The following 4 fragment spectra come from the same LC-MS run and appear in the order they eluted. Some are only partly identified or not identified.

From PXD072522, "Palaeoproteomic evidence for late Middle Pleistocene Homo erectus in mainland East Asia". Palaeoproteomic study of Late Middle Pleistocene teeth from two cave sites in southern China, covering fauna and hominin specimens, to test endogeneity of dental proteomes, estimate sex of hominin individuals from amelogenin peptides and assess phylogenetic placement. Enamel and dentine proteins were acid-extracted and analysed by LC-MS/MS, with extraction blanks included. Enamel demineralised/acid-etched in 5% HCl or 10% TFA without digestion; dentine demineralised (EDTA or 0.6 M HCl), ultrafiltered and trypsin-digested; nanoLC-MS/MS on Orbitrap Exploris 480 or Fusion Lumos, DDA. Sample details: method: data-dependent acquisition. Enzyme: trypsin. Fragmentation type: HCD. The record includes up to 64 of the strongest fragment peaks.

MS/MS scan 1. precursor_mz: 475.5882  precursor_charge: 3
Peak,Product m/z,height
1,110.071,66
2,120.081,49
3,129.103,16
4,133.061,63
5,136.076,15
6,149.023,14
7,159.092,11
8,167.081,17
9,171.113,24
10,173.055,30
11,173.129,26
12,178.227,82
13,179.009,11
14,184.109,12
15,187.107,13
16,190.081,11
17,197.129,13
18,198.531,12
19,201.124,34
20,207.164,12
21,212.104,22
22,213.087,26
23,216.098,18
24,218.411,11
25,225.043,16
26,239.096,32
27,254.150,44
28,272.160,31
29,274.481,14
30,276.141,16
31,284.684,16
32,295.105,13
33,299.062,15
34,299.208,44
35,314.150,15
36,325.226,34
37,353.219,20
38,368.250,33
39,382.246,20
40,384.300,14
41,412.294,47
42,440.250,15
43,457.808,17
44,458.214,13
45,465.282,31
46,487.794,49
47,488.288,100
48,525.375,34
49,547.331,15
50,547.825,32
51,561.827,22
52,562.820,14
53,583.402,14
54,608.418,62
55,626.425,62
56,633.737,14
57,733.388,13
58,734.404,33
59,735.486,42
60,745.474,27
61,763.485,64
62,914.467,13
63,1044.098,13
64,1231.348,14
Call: no reliable match

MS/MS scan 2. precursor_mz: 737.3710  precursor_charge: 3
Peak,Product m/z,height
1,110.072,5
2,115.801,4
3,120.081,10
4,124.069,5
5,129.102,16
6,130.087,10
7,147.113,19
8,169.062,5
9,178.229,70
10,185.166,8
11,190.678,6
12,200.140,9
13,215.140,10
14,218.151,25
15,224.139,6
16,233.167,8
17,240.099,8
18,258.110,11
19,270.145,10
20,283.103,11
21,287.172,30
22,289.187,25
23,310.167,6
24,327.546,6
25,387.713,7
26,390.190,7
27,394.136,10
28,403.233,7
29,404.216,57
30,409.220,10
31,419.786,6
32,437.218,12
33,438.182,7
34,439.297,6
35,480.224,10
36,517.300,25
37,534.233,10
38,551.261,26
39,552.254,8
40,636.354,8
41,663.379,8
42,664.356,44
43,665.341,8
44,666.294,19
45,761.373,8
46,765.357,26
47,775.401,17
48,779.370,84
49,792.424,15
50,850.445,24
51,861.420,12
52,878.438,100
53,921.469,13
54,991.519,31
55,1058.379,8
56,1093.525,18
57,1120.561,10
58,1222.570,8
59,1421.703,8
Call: KN[+0.9840]GVQAM[+15.9949]VEFDSVQSAQRAK
Reliability: less likely, 25%
Other possibilities: anything else - more likely than not, 75%
Peak identities:
| m/z | ion |
|---|---|
| 120.081 | imm(F) |
| 129.102 | y1-H2O |
| 130.087 | y1-NH3 |
| 147.113 | y1 |
| 200.140 | y2-H2O |
| 218.151 | y2 |
| 287.172 | y5^2 |
| 552.254 | b10-H2O^2 |

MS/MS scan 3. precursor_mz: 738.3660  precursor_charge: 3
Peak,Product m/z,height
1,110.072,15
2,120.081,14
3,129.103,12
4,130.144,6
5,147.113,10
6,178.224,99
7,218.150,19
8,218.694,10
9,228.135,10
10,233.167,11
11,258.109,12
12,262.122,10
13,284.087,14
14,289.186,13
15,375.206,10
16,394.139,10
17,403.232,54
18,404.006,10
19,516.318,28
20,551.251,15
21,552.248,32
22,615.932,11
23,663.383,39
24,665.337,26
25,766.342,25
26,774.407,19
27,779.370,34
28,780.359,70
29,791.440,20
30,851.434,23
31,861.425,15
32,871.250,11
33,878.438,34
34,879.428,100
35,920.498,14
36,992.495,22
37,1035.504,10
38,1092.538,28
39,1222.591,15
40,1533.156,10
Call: LGEHN[+0.9840]IDVLEGN[+0.9840]EQFINAAK
Reliability: highly likely, 90%
Other possibilities: none
Modified residues: deamidation on N5 and deamidation on N12
From protein: Trypsin (P00761)
Residues whose order the peaks leave open: L1-N5
Peak identities:
| m/z | ion |
|---|---|
| 110.072 | imm(H) |
| 120.081 | imm(F) |
| 129.103 | y1-H2O |
| 147.113 | y1 |
| 218.150 | y2 |
| 228.135 | internal IN |
| 258.109 | internal EQ |
| 289.186 | y3 |
| 375.206 | internal FIN |
| 403.232 | y4 |
| 516.318 | y5 |
| 552.248 | b5 |
| 663.383 | y6 |
| 665.337 | b6 |
| 774.407 | y7-NH3 |
| 780.359 | b7 |
| 791.440 | y7 |
| 851.434 | a8 |
| 861.425 | b8-H2O |
| 879.428 | b8 |
| 920.498 | y8 |
| 992.495 | b9 |
| 1035.504 | y9 |
| 1092.538 | y10 |

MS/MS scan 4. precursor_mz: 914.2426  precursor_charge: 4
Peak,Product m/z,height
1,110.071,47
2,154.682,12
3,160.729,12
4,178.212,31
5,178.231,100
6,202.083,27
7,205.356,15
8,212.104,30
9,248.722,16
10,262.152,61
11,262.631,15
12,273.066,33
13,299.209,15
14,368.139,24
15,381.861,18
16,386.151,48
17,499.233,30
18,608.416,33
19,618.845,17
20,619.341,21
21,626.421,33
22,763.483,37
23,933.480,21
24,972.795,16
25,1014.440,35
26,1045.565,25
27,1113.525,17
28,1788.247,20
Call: unassigned